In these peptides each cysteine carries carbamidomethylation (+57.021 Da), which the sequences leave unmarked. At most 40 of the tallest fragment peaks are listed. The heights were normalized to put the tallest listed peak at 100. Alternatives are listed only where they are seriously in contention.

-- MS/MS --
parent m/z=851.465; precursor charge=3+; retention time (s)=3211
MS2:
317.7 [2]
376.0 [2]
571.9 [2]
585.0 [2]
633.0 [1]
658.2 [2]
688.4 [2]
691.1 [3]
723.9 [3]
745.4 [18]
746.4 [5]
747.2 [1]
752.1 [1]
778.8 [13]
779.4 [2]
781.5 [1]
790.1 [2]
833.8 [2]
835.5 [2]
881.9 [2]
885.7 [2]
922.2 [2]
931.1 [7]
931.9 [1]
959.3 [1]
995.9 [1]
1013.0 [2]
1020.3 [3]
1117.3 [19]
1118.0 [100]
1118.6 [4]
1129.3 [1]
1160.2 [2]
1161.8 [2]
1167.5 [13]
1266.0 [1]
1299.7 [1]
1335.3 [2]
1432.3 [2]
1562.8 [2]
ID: AFVPLYVAEDSGIEEKIETIVTK isolated at M+1
How sure: 90%
Monoisotopic mass: 2550.3469 Da | Bond coverage: 5 of 22
Peak annotations: y13(2+) = 723.9, y20(3+) = 745.4, y21(3+) = 778.8, y16(2+) = 881.9, y17(2+) = 931.1, y20(2+) = 1118.0, y21(2+) = 1167.5

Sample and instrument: enzyme=trypsin. These are CID spectra acquired on LTQ Orbitrap. MS2 resolution: low (0.5 m/z tolerance).